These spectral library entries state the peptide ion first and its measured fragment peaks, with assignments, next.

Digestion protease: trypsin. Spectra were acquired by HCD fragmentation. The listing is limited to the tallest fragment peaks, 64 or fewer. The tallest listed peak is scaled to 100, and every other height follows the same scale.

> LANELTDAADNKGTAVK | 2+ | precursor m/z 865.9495
mass=129.102;height=7.9 "y1-H2O"
mass=130.086;height=8.5 "y1-NH3"
mass=139.148;height=4.3
mass=147.113;height=10.6 "y1"
mass=150.793;height=4.7
mass=157.134;height=6.4 "a2"
mass=164.201;height=4.1
mass=165.927;height=5.0
mass=185.128;height=19.7 "b2"
mass=216.098;height=6.2 "internal-NE-CO"
mass=226.082;height=10.0 "internal-NE-H2O"
mass=226.775;height=5.6
mass=244.092;height=34.4 "internal-NE"
mass=246.182;height=8.7 "y2"
mass=299.172;height=31.2 "b3"
mass=315.129;height=18.0 "internal-ANE"
mass=317.220;height=5.4 "y3"
mass=326.592;height=4.9
mass=357.177;height=22.1 "internal-NEL"
mass=383.191;height=5.8
mass=400.218;height=8.7 "a4"
mass=411.189;height=12.1 "b4-NH3"
mass=428.214;height=50.1 "b4"
mass=475.288;height=22.1 "y5"
mass=496.280;height=9.0
mass=513.302;height=5.9 "a5"
mass=541.295;height=6.2 "b5"
mass=652.343;height=7.9 "y13++"
mass=682.000;height=6.8
mass=717.431;height=9.8 "y7"
mass=743.361;height=5.8 "b15++"
mass=764.417;height=5.2
mass=773.888;height=20.2 "y15++"
mass=783.036;height=6.2
mass=809.406;height=8.3 "y16++"
mass=846.468;height=21.9
mass=917.504;height=25.5
mass=988.540;height=28.1
mass=1103.573;height=27.0
mass=1172.595;height=5.6 "y12-H2O"
mass=1190.596;height=100.0 "y12"
mass=1192.611;height=18.8
mass=1303.683;height=42.2 "y13"
mass=1486.696;height=7.3
mass=1535.771;height=5.3
mass=1667.145;height=5.5
Confidence: 0.99